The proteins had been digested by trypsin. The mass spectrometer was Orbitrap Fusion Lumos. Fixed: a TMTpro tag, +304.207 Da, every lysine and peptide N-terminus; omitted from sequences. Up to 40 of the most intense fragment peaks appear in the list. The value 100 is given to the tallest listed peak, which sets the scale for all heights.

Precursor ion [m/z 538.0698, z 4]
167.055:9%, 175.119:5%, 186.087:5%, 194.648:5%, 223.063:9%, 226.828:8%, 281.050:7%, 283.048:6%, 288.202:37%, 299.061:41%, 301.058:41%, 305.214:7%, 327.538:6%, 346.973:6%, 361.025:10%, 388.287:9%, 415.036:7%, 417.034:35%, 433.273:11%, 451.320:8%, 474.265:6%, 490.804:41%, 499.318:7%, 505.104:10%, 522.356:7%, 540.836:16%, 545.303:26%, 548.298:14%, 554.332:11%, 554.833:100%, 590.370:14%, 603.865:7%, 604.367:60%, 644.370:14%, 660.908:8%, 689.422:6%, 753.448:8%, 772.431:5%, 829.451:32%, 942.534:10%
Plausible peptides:
1. GADKQVIGQVAADLR, probability 0.99
Molecular formula: C81[13C]14H163N23[15N]4O28
Calculated monoisotopic mass: 2148.2512 Da
Mass error: -0.5 ppm
Stretches of unproven order: G1-A2, A12-D13
Fragment annotation:
167.055:9% "none", 175.119:5% "y1", 186.087:5% "internal GQ", 194.648:5% "none", 223.063:9% "none", 226.828:8% "none", 281.050:7% "none", 283.048:6% "none", 288.202:37% "y2", 299.061:41% "none", 301.058:41% "none", 305.214:7% "cleaved tag", 327.538:6% "none", 346.973:6% "none", 361.025:10% "none", 388.287:9% "none", 415.036:7% "none", 417.034:35% "none", 433.273:11% "b2", 451.320:8% "none", 474.265:6% "y4", 490.804:41% "b4++", 499.318:7% "none", 505.104:10% "none", 522.356:7% "none", 540.836:16% "none", 545.303:26% "y5", 548.298:14% "b3", 554.332:11% "none", 554.833:100% "b5++", 590.370:14% "none", 603.865:7% "none", 604.367:60% "b6++", 644.370:14% "y6", 660.908:8% "b7++", 689.422:6% "b8++", 753.448:8% "b9++", 772.431:5% "y7", 829.451:32% "y8", 942.534:10% "y9"